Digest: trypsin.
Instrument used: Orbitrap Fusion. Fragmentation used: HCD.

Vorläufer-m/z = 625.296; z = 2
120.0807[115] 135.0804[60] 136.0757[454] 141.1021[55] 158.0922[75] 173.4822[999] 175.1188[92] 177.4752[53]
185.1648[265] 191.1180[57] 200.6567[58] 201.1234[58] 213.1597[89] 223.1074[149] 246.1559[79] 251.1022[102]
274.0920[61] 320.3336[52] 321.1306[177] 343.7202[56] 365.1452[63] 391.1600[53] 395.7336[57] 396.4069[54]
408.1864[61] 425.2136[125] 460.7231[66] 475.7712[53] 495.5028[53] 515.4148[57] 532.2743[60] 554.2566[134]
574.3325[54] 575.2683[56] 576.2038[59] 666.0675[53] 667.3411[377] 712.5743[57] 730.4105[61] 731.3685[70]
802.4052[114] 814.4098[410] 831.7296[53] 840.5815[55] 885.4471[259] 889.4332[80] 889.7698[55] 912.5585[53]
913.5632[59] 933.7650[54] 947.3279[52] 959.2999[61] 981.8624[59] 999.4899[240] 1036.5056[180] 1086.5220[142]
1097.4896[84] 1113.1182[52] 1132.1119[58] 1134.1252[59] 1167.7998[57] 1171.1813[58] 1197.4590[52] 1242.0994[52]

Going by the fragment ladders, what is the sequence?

The uncharged mass of the precursor at m/z 625.296 (2+) is 1248.577 Da.

y ions: C-terminus first, starting mass water plus a proton (19.018):
y1 175.1188: +156.1010 = R
y3 425.2136: +250.0948 = possibly S + Y (order not shown)
y4 554.2566: +129.0430 = E
y5 667.3411: +113.0845 = L/I
y6 814.4098: +147.0687 = F
y7 885.4471: +71.0373 = A
y8 999.4899: +114.0428 = N
y9 1086.5220: +87.0321 = S
Delta (MH+ - last y): 163.06 = Y

The b ions, taken from the N-terminus, build up from a proton (1.007):
b2 251.1022: +250.0949 = possibly S + Y (order not shown)
b3 365.1452: +114.0430 = N

Combined: YSNAFLE[250.0948]R. These steps give only the mass of each gap. L stands for leucine or isoleucine, which have the same mass.

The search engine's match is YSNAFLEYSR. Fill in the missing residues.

YS weighs 250.095, for the gap of 250.0948.
Total: 1248.578 Da calculated, 1248.577 Da from the precursor.

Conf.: almost certain
What each peak is: imm Y = 136.0757, y6+ = 814.4098, y5+ = 667.3411, y7+ = 885.4471, y8+ = 999.4899, a2+ = 223.1074, y9+ = 1086.5220, y4+ = 554.2566, y3+ = 425.2136, imm F = 120.0807, b2+ = 251.1022, y1+ = 175.1188, y1-NH3+ = 158.0922, b3+ = 365.1452, y3-NH3+ = 408.1864
Probably mixed in: VIFSAEQIDAR [z=2] - b2+ = 213.1597, y2+ = 246.1559, y6+ = 731.3685, y7+ = 802.4052, y8+ = 889.4332, y9+ = 1036.5056